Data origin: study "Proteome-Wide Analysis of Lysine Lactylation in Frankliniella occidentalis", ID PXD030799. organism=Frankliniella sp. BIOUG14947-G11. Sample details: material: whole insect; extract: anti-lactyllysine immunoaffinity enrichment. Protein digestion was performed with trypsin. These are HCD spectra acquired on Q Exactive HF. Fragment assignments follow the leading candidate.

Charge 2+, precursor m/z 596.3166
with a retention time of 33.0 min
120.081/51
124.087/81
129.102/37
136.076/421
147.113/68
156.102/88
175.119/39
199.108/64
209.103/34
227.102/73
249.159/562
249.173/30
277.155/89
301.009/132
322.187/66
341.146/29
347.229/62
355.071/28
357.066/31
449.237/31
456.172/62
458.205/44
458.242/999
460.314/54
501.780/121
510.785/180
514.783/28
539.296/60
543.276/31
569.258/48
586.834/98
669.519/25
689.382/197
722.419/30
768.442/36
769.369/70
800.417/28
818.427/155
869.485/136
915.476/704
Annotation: 147.113 y1, 347.229 y2, 460.314 y3, 689.382 y5, 818.427 y6, 915.476 y7, 458.242 y7(2+), 514.783 y8(2+), 277.155 b2, 129.102 y1-H2O, 800.417 y6-H2O, 449.237 y7-H2O(2+), 249.159 a2, 199.108 int. PE-CO, 227.102 int. PE, 341.146 int. PEN, 456.172 int. PEND, 543.276 int. NDLK[+72.0211], 569.258 int. PENDL, 769.369 int. PENDLK[+72.0211], 136.076 Imm-Y
Likeliest peptide: YLPENDLK[+72.0211]K
Confidence in the match: 0.90
Other possibilities: none close
Modified residues: lactylation on K8
Elemental formula: C54H86N12O18
Calculated mass: 1190.6183 Da
Error: +0.3 ppm
Intensity explained: 74%
Precursor neutral mass: 1190.619 Da
Stretches of unproven order: N5-D6